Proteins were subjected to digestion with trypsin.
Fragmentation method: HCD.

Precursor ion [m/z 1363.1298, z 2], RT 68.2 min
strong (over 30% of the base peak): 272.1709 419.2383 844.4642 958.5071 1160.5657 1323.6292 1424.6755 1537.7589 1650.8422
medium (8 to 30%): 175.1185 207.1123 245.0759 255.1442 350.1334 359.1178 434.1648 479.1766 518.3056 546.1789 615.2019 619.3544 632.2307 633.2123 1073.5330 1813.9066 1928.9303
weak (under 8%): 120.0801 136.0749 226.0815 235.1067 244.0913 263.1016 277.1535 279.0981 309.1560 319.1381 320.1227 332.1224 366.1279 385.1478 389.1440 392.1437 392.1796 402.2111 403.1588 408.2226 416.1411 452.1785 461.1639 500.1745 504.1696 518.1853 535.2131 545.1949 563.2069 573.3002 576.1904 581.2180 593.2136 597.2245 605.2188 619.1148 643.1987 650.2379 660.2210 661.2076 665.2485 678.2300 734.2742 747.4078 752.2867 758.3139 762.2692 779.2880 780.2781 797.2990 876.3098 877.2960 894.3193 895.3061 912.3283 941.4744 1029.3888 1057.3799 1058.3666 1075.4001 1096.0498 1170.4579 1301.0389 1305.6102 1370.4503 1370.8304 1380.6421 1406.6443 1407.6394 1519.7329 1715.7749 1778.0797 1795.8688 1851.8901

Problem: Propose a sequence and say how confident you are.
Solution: {"SFDENGFDYLLTYSDNPQTVFPR": 0.99}

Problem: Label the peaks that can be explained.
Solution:
mz,ion
120.0801,immonium F
136.0749,immonium Y
175.1185,y1
207.1123,a2
226.0815,EN-H2O internal
235.1067,b2
244.0913,EN internal
245.0759,DE internal
255.1442,y2-NH3
263.1016,FD internal
272.1709,y2
277.1535,YL internal
279.0981,DY internal
319.1381,NGF internal
320.1227,GFD internal
332.1224,b3-H2O
350.1334,b3
359.1178,DEN internal
366.1279,YSD internal
392.1437,FDE internal
392.1796,DYL internal
402.2111,y3-NH3
416.1411,DENG internal
419.2383,y3
434.1648,NGFD internal
461.1639,b4-H2O
479.1766,b4
518.3056,y4
573.3002,PQTVF internal
576.1904,b5-NH3
593.2136,b5
619.3544,y5
632.2307,b6-H2O
633.2123,b6-NH3
650.2379,b6
747.4078,y6
780.2781,b7-NH3
844.4642,y7
894.3193,b8-H2O
895.3061,b8-NH3
912.3283,b8
941.4744,y8-NH3
958.5071,y8
1057.3799,b9-H2O
1058.3666,b9-NH3
1073.5330,y9
1075.4001,b9
1160.5657,y10
1305.6102,y11-H2O
1323.6292,y11
1407.6394,y12-NH3
1424.6755,y12
1537.7589,y13
1650.8422,y14
1813.9066,y15
1928.9303,y16

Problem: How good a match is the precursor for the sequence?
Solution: Error in ppm: +3.9 (calculated m/z 1363.1245).

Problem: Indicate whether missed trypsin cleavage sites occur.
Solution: None were missed.

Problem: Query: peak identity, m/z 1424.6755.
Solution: Identity of m/z 1424.6755: y12 - the last 12 residues (TYSDNPQTVFPR), charge 1+.

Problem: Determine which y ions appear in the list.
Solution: y1, y2, y3, y4, y5, y6, y7, y8, y9, y10, y11, y12, y13, y14, y15 and y16.